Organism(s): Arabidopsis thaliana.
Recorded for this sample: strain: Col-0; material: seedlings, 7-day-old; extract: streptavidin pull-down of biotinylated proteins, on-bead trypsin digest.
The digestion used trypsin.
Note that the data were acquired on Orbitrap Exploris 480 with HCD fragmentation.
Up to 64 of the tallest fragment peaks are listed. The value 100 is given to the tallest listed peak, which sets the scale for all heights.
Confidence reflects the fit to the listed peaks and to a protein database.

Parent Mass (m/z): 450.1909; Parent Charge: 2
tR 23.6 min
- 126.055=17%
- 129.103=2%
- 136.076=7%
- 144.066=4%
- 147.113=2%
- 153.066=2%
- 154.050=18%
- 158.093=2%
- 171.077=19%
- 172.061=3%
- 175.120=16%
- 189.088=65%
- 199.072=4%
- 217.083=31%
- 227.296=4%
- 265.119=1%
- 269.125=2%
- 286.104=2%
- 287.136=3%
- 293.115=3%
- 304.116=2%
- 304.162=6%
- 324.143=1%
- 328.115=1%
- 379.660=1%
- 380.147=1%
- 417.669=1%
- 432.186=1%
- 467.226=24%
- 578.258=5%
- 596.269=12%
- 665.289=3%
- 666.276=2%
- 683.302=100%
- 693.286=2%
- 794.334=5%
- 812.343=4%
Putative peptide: SESEYER
Estimated confidence: near certain
Other contenders: none
Modified residues: none
Formula: C36H54N10O17
Error: +0.5 ppm
Cleavages seen: 6 of 6
Residues whose order the peaks leave open: none
Fragment ions:
m/z 683.302: y5
m/z 189.088: a2
m/z 217.083: b2
m/z 467.226: y3
m/z 175.120: y1
m/z 596.269: y4
m/z 136.076: Imm-Y
m/z 304.162: y2
m/z 794.334: y6-H2O
m/z 578.258: y4-H2O
m/z 812.343: y6
m/z 199.072: b2-H2O
m/z 665.289: y5-H2O
m/z 287.136: y2-NH3
m/z 293.115: internal EY
m/z 666.276: y5-NH3
m/z 286.104: b3-H2O
m/z 304.116: b3
m/z 158.093: y1-NH3
m/z 265.119: internal EY-CO
m/z 380.147: internal SEY